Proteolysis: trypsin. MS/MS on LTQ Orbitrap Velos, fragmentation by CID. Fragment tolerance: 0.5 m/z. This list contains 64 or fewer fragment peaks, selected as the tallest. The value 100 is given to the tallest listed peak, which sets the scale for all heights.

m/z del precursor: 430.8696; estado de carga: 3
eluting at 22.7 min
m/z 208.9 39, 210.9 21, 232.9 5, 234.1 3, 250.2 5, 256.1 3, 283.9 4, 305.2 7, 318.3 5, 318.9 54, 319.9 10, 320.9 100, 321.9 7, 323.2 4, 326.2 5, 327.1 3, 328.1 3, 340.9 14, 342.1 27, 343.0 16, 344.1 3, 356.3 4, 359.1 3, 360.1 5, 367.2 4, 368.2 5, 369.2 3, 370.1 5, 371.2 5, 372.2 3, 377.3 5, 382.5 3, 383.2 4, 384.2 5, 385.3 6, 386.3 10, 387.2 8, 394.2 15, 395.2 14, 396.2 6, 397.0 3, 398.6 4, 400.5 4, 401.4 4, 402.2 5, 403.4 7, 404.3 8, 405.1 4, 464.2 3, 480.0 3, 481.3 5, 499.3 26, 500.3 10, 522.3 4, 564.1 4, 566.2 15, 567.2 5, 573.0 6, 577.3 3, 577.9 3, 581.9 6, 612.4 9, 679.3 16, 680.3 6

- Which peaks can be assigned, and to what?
  m/z 499.3: y5+
m/z 612.4: y6+
m/z 323.2: b3+
m/z 566.2: b4+
m/z 679.3: b5+
m/z 500.3: y5+ iso1
m/z 567.2: b4+ iso1
m/z 680.3: b5+ iso1

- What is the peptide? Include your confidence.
  #1 HGQY(ph)LIGHGTK (confident)

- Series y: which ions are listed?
  y5 and y6.